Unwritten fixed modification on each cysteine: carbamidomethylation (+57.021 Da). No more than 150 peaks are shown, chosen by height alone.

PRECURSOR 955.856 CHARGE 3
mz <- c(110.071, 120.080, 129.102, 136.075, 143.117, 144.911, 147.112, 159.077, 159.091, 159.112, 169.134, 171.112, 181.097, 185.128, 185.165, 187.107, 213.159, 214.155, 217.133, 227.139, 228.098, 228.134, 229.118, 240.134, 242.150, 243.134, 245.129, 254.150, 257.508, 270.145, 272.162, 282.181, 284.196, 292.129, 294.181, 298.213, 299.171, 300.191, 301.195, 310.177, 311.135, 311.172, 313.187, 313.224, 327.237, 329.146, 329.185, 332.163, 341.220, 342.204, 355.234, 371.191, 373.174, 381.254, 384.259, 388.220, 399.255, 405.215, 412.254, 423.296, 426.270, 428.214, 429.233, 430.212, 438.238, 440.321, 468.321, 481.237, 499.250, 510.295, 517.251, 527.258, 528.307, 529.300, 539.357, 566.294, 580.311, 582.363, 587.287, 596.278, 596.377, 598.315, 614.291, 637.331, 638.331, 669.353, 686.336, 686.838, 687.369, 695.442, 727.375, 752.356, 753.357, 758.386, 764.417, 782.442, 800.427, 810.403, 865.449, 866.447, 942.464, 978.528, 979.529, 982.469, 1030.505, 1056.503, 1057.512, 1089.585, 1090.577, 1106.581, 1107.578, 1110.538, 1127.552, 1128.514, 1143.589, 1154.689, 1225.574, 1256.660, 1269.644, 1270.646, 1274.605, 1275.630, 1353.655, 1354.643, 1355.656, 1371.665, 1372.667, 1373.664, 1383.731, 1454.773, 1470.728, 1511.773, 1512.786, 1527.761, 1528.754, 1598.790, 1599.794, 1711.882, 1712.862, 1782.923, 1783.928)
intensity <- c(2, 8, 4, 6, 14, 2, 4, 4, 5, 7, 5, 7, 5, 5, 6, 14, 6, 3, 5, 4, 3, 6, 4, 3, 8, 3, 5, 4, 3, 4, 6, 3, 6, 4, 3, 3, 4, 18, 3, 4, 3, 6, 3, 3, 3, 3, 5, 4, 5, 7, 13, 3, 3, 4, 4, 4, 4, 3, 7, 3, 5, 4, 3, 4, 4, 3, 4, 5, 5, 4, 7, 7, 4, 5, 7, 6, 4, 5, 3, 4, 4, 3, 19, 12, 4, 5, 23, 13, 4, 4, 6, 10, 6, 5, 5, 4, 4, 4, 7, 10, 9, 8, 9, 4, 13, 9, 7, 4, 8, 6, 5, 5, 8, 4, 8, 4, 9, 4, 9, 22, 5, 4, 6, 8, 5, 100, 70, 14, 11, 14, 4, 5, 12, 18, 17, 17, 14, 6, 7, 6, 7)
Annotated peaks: 147.11 is y1 +K; 527.26 is y4 +HQD; 614.29 is y5 +S; 727.38 is y6 +I; 428.21 is y7^2 +Q; 942.46 is y8 +S; 1056.50 is y9 +N; 1127.55 is y10 +A; 1274.61 is y11 +F; 1371.67 is y12 +P; 686.34 is y12^2; 1470.73 is y13 +V; 1527.76 is y14 +G; 1598.79 is y15 +A; 1711.88 is y16 +L; 1782.92 is y17 +A; 171.11 is b2 +GL; 272.16 is b3 +T; 329.19 is b4 +G; 517.25 is b6 +ST; 687.37 is b8 +VA; 1154.69 is b13; 129.10 is y1-18; 373.17 is y3-17; 596.28 is y5-18; 1110.54 is y10-17; 1353.66 is y12-18; 1354.64 is y12-17; 254.15 is b3-18; 311.17 is b4-18; 499.25 is b6-18; 598.32 is b7-18; 669.35 is b8-18; 782.44 is b9-18; 143.12 is a2; 159.08 is internal TG; 185.13 is internal AL; 214.16 is internal QI-28; 217.13 is internal PF-28; 228.13 is internal AGV; 242.15 is internal QI; 245.13 is internal PF; 284.20 is internal VAL; 298.21 is internal LLA; 313.19 is internal ALAG; 341.22 is internal VALG; 355.23 is internal ALGL; 430.21 is internal PFAN; 110.07 is imm H; 120.08 is imm F; 686.84 is y12^2 iso1; 1057.51 is y9 iso1; 1355.66 is y12-17 iso1; 1372.67 is y12 iso1; 1373.66 is y12 iso2; 1528.75 is y14 iso1; 1599.79 is y15 iso1; 1783.93 is y17 iso1
Likeliest peptide: GLTGSTVALGLLALAGVPFANSQISHQDK
ID confidence: 0.99
Mods: none | Calculated monoisotopic mass: 2864.5396 Da | Intensity explained: 55% | Bond coverage: 20 of 28 | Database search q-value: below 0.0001 | Taxon: Toxoplasma gondii | Neutral mass: 2864.546 Da | Residues whose order the peaks leave open: G1-L2, S5-T6, V7-A8, L9-L12, H26-D28

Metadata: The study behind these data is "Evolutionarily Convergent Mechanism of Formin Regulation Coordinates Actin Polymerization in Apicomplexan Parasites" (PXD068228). Organism(s): Toxoplasma gondii ME49. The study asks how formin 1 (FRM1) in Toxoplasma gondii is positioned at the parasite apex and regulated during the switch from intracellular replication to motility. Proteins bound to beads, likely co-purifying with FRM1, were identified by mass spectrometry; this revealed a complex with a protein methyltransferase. Recorded for this sample: strain: ME49; extract: in-gel tryptic digest. Protein cleavage by trypsin. Acquisition was done on Orbitrap Eclipse.